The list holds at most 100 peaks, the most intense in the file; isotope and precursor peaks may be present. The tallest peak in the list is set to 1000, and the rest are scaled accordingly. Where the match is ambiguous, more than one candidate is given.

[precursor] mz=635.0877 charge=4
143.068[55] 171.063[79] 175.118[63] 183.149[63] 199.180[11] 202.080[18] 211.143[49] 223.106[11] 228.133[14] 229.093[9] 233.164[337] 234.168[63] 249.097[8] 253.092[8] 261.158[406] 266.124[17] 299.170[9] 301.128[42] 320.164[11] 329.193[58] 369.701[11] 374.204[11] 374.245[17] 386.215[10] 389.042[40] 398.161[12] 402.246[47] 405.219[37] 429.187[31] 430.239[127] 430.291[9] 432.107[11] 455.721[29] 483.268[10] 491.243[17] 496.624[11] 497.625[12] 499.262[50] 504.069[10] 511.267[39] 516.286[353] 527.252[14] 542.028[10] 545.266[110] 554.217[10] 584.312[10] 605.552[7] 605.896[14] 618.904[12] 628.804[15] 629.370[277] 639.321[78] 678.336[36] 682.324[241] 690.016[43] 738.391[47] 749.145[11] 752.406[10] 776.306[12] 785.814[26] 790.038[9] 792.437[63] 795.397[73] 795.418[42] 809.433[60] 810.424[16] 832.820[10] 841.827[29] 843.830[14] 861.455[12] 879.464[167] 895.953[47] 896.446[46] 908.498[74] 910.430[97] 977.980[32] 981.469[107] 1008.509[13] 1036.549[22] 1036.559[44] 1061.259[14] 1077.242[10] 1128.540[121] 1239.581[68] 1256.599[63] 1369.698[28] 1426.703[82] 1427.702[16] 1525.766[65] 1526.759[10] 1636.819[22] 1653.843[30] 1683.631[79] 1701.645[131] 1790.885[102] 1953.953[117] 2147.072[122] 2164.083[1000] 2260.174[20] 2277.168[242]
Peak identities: y1 175.118 | internal IP-CO 183.149 | internal IP 211.143 | internal QV 228.133 | a2 233.164 | a2 isotope 234.168 | internal HD 253.092 | b2 261.158 | internal HQ 266.124 | internal QVA 299.170 | internal YH 301.128 | y3 329.193 | internal PIY 374.204 | b3 374.245 | internal YHQ 429.187 | y4 430.239 | y8++ 455.721 | y9++ 491.243 | internal PIYH 511.267 | y5-H2O 527.252 | y5 545.266 | y11++ 628.804 | internal PIYHQ 639.321 | y12++ 678.336 | y6 682.324 | internal PIYHQV 738.391 | y16++ 895.953 | y8 910.430 | y9 981.469 | y10 1128.540 | y11-NH3 1239.581 | y11 1256.599 | y13 1426.703 | y13 isotope 1427.702 | y14 1525.766 | y14 isotope 1526.759 | y15-NH3 1636.819 | y15 1653.843 | y16 1790.885 | y17 1953.953 | y19-NH3 2147.072 | y19 2164.083 | y20 2277.168
Proposed peptide: FLIPIYHQVAVQFADLHDTPGR - confident, 99%
Elemental formula: C119H177N31O31; Calculated mass: 2536.3227 Da; Error: -0.4 ppm; Intensity explained: 65%; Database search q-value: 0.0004; Source protein: Acetyl-CoA carboxylase 1 (ACACA, Q13085); Position in protein: 2174-2195; Species: Homo sapiens; Stretches of unproven order: F1-L2, P4-I5, D15-L16, P20-G21

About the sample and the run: The sample was obtained from Homo sapiens. Protein cleavage by trypsin. Instrument: Q Exactive. Note that fragments of known charge are reported as if singly charged.